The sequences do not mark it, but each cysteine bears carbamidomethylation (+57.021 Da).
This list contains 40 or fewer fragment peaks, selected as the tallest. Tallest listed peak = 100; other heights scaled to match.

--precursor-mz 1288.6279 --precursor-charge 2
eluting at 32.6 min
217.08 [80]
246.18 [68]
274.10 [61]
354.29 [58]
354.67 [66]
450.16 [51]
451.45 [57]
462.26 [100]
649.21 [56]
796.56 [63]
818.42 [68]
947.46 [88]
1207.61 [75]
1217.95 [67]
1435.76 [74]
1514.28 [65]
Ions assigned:
y2 +VK 246.18
y4 +SE 462.26
y7 +ENI 818.42
y8 +E 947.46
y10 +FL 1207.61
b2 +SE 217.08
b3 +G 274.10
b6-NH3 649.21
int GYND 450.16
Potential peptides:
#1 SEGYNDLSLYNLFLEENISEVK (probable)
Mods: none | Chemical formula: C115H174N26O41 | Calculated monoisotopic mass: 2575.2330 Da | Mass error: +3.2 ppm | Share of listed intensity explained: 59% | Bond coverage: 7 of 21 | Source protein: Pannexin-1 (PANX1, Q96RD7) | Location: 322-343 | Observed mass: 2575.241 Da | Order not shown by the fragments: S1-E2, Y4-L12, F13-L14, E16-I18, S19-E20, V21-K22

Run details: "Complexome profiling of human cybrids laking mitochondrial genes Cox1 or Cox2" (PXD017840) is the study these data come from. Species of origin: Homo sapiens. The peptides come from proteins digested with trypsin. These are HCD spectra acquired on Q Exactive.